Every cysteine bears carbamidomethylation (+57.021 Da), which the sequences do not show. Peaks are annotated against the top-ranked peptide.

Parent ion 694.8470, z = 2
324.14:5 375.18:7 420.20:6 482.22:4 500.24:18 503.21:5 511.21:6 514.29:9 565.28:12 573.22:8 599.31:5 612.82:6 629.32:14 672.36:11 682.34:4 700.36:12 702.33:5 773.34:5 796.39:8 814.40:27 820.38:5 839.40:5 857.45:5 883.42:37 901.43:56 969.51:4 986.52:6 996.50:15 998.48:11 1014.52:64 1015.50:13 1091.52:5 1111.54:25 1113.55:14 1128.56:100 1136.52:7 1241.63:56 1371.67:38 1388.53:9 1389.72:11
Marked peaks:
- 375.18: y3 +NIE
- 514.29: b5
- 629.32: b6 +D
- 700.36: b7 +A
- 814.40: b8 +N
- 901.43: b9 +S
- 1014.52: b10 +L
- 1128.56: b11 +N
- 1241.63: b12 +I
- 682.34: b7-18
- 796.39: b8-18
- 883.42: b9-18
- 996.50: b10-18
- 1111.54: b11-17
- 612.82: b12-17^2+
- 672.36: a7
- 986.52: a10
Proposed peptides:
  KLNASDANSLNIE	0.99
Mass error: -10.7 ppm
Cleavages seen: 8 of 12
Source protein: Transaldolase (PDIGIT_LOCUS14027, A0A9W4UTG1)
Position in protein: 263-275
Protein's organism: Periconia digitata
Observed mass: 1387.679 Da
Termini: one end was not made by the enzyme
Order taken from the database: K1-S5

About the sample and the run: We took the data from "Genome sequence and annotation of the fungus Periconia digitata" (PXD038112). The specimen is from Periconia digitata. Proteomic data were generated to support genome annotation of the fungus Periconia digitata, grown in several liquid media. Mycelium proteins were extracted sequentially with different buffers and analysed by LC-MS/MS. Sample details: strain: Y3 (CNCM I-4278); material: mycelium. Protease for the digest: trypsin. MS/MS acquired on timsTOF Pro.